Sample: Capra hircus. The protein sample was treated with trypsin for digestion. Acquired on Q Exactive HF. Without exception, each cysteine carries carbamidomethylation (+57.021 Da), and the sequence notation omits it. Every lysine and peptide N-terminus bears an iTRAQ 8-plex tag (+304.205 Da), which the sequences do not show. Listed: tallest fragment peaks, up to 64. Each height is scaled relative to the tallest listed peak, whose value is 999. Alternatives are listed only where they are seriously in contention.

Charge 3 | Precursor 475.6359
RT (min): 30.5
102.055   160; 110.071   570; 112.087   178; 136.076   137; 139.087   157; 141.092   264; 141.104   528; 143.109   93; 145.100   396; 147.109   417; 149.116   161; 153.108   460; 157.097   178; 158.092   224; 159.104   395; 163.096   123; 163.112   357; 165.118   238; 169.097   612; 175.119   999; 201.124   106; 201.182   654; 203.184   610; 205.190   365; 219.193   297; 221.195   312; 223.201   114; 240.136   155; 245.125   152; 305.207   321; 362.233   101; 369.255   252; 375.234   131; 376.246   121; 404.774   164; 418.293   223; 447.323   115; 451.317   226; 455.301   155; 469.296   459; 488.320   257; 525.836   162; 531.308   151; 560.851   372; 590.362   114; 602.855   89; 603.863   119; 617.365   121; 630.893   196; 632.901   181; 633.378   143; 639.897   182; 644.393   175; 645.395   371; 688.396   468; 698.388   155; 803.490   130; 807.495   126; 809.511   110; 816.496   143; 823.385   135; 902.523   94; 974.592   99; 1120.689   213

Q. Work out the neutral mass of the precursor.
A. 1423.886 Da, found by subtracting 1.00728 from the m/z and multiplying the difference by 3.

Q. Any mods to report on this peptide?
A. No reportable modification.

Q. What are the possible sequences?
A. KAELLSR
Estimated probability: 98%

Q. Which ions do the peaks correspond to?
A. imm(E) = 102.055, imm(R-NH3) = 112.087, y1-NH3+ = 158.092, y1+ = 175.119, y2-NH3+ = 245.125, b1++ = 369.255, y3+ = 375.234, b2++ = 404.774, b3++ = 469.296, y4+ = 488.320, b4++ = 525.836, y5+ = 617.365, y6+ = 688.396

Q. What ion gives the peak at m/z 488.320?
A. The peak at m/z 488.320 is assigned to y4+, which represents the last 4 residues (LLSR), charge 1+.

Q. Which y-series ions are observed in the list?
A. y1, y3, y4, y5 and y6.